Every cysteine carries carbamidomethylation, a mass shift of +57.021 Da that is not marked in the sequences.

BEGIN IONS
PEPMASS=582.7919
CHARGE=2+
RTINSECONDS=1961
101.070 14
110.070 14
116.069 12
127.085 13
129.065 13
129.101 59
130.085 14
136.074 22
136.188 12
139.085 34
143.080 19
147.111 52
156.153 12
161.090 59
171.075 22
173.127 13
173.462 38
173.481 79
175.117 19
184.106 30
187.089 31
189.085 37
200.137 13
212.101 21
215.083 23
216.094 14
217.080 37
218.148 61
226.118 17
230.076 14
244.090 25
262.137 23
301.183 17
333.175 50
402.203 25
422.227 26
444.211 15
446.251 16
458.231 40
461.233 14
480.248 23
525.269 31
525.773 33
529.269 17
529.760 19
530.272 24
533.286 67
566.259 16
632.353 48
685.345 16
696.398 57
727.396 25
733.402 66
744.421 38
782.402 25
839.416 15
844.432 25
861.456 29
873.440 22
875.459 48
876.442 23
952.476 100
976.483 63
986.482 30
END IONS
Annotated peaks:
101.07 immonium Q
129.10 y1-18
130.09 y1-17
147.11 y1
161.09 a2
171.08 b2-18
189.09 b2
200.14 y2-18
218.15 y2
333.18 y3
422.23 y8-18^2
446.25 y4
533.29 y5
632.35 y6
733.40 y7
844.43 y8-17
861.46 y8
976.48 y9
Top candidate: TSDQTVSIDAK (prob. 99%)
Modifications: none
Intensity explained: 37%
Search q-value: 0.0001
From protein: AP-3 complex subunit delta-1-like isoform X1 (ROHU_024903, A0A498MH29)
Taxon: Labeo rohita
Order taken from the database: T1-S2

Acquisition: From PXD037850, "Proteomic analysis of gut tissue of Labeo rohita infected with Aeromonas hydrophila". Biological source: Labeo rohita. Sample details: material: intestine tissue; treatment: vehicle (PBS injection); time: 48 hours post infection. The peptides result from digestion with trypsin. The spectra come from Orbitrap Fusion, and fragmentation was by HCD.